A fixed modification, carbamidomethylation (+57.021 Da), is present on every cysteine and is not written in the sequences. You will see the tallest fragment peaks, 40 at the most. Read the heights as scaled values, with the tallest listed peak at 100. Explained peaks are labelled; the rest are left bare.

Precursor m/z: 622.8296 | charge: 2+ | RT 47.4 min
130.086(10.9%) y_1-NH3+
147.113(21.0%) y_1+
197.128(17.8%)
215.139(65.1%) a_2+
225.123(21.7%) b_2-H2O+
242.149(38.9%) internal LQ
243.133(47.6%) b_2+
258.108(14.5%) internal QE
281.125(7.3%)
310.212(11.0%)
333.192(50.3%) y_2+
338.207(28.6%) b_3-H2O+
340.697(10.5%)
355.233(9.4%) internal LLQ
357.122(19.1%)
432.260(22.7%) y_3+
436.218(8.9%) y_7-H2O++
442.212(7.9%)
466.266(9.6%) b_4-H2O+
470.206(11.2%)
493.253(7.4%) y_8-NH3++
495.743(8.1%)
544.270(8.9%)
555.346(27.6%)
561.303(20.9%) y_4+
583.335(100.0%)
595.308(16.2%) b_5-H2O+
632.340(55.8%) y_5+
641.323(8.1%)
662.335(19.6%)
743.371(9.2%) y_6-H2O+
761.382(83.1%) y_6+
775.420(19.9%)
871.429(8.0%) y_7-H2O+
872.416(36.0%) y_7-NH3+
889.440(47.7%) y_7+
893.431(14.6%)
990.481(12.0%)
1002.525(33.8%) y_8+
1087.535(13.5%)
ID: Q[Deamidated]LLQEAEVWK
Confidence: very high, 98%
Formula: C57H89N13O18
Explained intensity: 68%
Bonds covered: 8 of 9
Measured neutral mass: 1243.645 Da

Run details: The sample was taken from Homo sapiens. The proteins had been digested by trypsin. The data were collected using HCD fragmentation.